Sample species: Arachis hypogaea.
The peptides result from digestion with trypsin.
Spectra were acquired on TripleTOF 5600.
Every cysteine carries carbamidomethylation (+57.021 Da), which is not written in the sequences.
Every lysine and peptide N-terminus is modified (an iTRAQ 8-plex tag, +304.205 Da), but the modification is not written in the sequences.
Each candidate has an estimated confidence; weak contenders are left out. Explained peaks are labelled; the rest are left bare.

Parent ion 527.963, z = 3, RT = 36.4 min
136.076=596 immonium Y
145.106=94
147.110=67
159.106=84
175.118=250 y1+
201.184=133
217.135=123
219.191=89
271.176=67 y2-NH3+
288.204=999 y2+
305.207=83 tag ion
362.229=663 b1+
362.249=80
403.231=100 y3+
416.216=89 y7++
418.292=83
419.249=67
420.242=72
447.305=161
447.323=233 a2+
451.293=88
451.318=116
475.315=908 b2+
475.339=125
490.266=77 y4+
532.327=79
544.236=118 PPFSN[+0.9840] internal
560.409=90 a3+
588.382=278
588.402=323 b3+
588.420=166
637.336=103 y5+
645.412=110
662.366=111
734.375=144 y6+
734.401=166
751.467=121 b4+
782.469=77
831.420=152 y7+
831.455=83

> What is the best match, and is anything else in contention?
GLIYPPFSN[+0.9840]IR, probability 0.99